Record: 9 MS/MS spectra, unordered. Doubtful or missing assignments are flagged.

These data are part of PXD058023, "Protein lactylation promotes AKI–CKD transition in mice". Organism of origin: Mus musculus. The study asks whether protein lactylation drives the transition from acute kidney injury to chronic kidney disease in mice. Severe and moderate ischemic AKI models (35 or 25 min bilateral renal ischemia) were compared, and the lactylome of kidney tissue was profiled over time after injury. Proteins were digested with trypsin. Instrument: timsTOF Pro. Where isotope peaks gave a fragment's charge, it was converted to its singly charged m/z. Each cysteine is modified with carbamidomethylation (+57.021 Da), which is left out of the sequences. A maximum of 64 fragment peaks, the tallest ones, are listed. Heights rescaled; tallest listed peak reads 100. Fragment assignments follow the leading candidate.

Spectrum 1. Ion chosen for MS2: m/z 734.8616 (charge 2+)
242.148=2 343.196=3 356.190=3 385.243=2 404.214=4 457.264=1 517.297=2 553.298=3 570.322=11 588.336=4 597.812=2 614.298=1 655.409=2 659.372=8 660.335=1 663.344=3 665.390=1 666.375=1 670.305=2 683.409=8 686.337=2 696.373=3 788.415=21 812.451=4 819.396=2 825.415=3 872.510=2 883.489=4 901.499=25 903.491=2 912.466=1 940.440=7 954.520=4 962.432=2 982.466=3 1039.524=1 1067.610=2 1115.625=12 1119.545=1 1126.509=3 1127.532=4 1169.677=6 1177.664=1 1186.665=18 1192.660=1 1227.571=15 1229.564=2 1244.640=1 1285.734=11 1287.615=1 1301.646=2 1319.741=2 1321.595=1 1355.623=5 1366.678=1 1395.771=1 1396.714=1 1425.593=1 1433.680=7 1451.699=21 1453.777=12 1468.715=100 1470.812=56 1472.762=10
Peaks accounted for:
- y5, 696.37
- y6 +E, 825.42
- y7 +D, 940.44
- y8 +W, 1126.51
- y9 +T, 1227.57
- y10 +Q, 1355.62
- b2 +LQ, 242.15
- b3 +T, 343.20
- prec, 1468.72
Hits:
1) LQTWDEMK(hib)FGK | 20%
2) LQTWDEMKFGK(hib) | 20%
The doubt is over which residue is modified.

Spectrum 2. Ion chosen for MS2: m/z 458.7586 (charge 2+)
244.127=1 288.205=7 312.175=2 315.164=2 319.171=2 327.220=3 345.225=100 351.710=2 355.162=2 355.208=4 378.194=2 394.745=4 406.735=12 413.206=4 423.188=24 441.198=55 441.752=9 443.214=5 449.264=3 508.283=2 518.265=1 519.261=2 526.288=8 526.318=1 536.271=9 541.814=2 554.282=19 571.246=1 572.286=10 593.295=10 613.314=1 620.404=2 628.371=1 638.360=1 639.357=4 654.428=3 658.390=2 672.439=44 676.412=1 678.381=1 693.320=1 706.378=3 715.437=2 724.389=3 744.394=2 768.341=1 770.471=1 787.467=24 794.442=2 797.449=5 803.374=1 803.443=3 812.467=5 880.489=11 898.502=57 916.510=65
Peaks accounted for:
- y2 +IR, 288.21
- y3 +G, 345.23
- y5 +K(hib)L, 672.44
- y6 +D, 787.47
- b4, 572.29
- b5^2 +G, 315.16
- b3-H2O, 441.20
- b4-H2O, 554.28
- b6-H2O, 724.39
- prec, 916.51
Hits:
1) EDK(hib)LGIR | 90%
Chemical formula: C39H69N11O14
Precursor mass error: +0.1 ppm

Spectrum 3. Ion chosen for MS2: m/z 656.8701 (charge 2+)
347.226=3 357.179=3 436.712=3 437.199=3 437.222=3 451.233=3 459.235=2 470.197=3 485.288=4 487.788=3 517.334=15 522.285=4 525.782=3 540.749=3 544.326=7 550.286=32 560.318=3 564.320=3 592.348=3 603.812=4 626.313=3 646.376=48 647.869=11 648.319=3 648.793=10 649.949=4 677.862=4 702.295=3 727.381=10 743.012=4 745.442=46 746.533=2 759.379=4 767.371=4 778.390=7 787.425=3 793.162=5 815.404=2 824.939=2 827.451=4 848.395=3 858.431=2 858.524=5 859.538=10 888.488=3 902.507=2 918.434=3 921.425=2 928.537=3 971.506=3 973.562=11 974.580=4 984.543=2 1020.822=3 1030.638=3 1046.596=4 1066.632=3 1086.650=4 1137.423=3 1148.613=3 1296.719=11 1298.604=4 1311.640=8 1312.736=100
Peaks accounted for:
- y2 +K(lac)K, 347.23
- y4 +GI, 517.33
- y5 +E, 646.38
- y6 +V, 745.44
- y7 +I, 858.52
- y8 +D, 973.56
- y9 +I, 1086.65
- y10^2 +P, 592.35
- b4-H2O, 437.20
- b5-H2O, 550.29
- b7-H2O, 778.39
- b10-H2O, 1148.61
- prec-H2O^2, 647.87
- prec, 1312.74
Hits:
1) EPIDIVEGIK(lac)K | 65%
2) EPIDIVEGIKK(lac) | 10%
The doubt is over which residue is modified.

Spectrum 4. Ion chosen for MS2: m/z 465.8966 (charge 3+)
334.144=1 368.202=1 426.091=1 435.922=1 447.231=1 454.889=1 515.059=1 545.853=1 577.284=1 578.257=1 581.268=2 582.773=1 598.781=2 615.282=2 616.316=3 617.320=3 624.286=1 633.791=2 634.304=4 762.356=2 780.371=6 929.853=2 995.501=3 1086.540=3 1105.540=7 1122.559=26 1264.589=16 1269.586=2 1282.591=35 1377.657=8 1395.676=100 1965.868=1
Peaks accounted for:
- y3 +YHK, 447.23
- y6 +FGE, 780.37
- y8 +QK(hib), 1122.56
- y9 +C, 1282.59
- b4, 616.32
- y5-H2O, 615.28
- y6-H2O, 762.36
- y8-NH3, 1105.54
- y9-H2O, 1264.59
- prec, 1395.68
Hits:
1) LCQK(hib)FGEYHK | 40%

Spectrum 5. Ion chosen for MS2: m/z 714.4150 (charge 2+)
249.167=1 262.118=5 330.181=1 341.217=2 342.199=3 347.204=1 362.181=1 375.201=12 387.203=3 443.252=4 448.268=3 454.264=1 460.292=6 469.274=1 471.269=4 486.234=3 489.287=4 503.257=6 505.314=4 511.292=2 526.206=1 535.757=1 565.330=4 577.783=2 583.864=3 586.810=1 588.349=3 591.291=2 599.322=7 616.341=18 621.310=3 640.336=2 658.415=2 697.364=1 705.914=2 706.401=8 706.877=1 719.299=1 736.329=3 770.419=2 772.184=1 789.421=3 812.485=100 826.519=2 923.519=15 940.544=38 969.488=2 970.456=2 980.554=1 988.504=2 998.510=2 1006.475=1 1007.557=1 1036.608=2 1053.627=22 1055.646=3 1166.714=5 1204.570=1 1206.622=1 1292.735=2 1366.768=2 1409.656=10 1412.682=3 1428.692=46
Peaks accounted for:
- y5, 658.42
- y7 +PG, 812.49
- y8 +Q, 940.54
- y9 +I, 1053.63
- y10 +I, 1166.71
- y10^2, 583.86
- b2 +FN, 262.12
- b3 +I, 375.20
- b5 +IQ, 616.34
- b7 +PG, 770.42
- b9 +PI, 980.55
- y8-NH3, 923.52
- y9-NH3, 1036.61
- b5-NH3, 599.32
- a3, 347.20
- a5, 588.35
- NII internal, 341.22
- NIIQ internal, 469.27
- PGPIK(lac) internal, 565.33
Hits:
1) FNIIQPGPIK(lac)TK | 70%
2) FNIIQPGPIKTK(lac) | 20%
The doubt is over which residue is modified.

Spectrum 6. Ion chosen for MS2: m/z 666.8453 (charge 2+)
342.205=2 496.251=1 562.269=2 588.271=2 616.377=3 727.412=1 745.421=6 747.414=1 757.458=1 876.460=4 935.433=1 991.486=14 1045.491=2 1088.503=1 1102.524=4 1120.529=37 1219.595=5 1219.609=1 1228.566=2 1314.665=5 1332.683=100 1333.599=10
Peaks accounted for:
- y4, 616.38
- y5 +E, 745.42
- y6 +M, 876.46
- y7 +D, 991.49
- y7^2, 496.25
- y8 +E, 1120.53
- y9 +V, 1219.60
- b3 +LVE, 342.21
- b5 +DM, 588.27
- b8 +ENK(hib), 1045.49
- y5-H2O, 727.41
- y8-H2O, 1102.52
- prec, 1332.68
Hits:
1) LVEDMENK(hib)IR | 90%
Chemical formula: C56H97N15O20S
Precursor mass error: +0.4 ppm

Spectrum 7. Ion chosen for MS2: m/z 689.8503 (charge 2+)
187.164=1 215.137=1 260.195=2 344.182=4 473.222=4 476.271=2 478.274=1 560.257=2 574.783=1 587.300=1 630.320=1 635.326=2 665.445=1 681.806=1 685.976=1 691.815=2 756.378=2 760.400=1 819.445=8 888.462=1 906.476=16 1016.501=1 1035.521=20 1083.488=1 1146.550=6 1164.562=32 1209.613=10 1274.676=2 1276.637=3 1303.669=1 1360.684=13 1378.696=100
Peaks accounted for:
- y2 +IK, 260.20
- y4 +TD, 476.27
- y6 +K(hib)E, 819.45
- y7 +S, 906.48
- y8 +E, 1035.52
- y9 +E, 1164.56
- b2 +TL, 215.14
- b3 +E, 344.18
- b4 +E, 473.22
- b5 +S, 560.26
- y5-H2O, 587.30
- y7-H2O, 888.46
- y9-H2O, 1146.55
- y10-H2O^2, 630.32
- b6-H2O, 756.38
- prec, 1378.70
Hits:
1) TLEESK(hib)ETDIK | 90%
Chemical formula: C58H99N13O25
Precursor mass error: -1.1 ppm

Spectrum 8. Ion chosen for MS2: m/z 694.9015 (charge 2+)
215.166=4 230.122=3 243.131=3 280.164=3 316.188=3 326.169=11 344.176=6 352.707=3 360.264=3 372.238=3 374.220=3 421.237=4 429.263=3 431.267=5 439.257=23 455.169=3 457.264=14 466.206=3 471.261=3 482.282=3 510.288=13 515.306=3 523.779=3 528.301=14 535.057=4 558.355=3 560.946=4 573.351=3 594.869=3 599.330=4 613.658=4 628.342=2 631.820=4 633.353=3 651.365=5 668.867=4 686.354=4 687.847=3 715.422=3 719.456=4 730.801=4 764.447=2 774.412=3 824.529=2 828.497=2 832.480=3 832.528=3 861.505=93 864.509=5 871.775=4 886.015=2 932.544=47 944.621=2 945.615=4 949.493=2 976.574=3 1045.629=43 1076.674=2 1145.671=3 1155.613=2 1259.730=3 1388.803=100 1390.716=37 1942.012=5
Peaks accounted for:
- y5, 651.37
- y6 +L, 764.45
- y7 +P, 861.51
- y8 +A, 932.54
- y9 +L, 1045.63
- b2 +EK(hib), 344.18
- b3 +L, 457.26
- b4 +A, 528.30
- y5-H2O, 633.35
- y6-NH3^2, 374.22
- b2-H2O, 326.17
- b3-H2O, 439.26
- b4-H2O, 510.29
- a2, 316.19
- a3, 429.26
- prec, 1388.80
- EL internal, 243.13
Hits:
1) EK(hib)LAPLYELVK | 90%
Chemical formula: C66H109N13O19
Precursor mass error: -5.6 ppm

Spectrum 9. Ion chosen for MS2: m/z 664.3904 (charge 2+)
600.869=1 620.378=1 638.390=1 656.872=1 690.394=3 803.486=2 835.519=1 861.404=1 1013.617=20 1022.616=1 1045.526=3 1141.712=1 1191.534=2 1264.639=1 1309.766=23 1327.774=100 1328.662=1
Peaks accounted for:
- y5, 690.39
- y6 +L, 803.49
- y8 +PL, 1013.62
- y9 +K, 1141.71
- b6, 638.39
- b9 +K(hib)AV, 1022.62
- b6-H2O, 620.38
- prec, 1327.77
Hits:
1) EGKPLLK(hib)AVMR | 85%
Chemical formula: C59H106N16O16S
Precursor mass error: -2.3 ppm